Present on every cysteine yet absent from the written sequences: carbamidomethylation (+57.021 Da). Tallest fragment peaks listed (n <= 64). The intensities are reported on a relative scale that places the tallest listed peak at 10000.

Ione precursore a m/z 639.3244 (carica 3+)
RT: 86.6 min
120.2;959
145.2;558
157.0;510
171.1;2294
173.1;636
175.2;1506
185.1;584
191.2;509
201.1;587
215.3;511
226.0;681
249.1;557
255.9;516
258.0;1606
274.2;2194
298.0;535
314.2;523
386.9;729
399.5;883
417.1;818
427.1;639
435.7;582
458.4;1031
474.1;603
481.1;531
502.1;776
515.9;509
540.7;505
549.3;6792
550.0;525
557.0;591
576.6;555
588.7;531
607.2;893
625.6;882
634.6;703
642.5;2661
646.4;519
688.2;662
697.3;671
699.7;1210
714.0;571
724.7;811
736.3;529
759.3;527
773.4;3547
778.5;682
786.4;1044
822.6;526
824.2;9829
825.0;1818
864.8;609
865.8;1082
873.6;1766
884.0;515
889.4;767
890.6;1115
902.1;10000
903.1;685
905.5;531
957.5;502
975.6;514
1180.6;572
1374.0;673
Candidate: IGVTFDADYRDLFEVR - firm, 99%
PTMs: none | Chemical formula: C87H130N22O27 | Bond coverage: 11 of 15 | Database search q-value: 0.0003
Peaks accounted for:
- 175.2: y1
- 274.2: y2
- 778.5: y6
- 549.3: y8++
- 607.2: y9++
- 642.5: y10++
- 699.7: y11++
- 773.4: y12++
- 824.2: y13++
- 873.6: y14++
- 902.1: y15++
- 171.1: b2
- 646.4: y5-NH3
- 120.2: immonium F

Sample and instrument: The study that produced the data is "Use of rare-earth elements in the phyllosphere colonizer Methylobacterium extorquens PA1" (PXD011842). Organism(s): Methylorubrum extorquens PA1. Conditions of this sample: strain: PA1; material: bacterial cells. Digested with trypsin. Instrument: Orbitrap Fusion; fragmentation: HCD. Fragment m/z values are accurate only to about 0.5.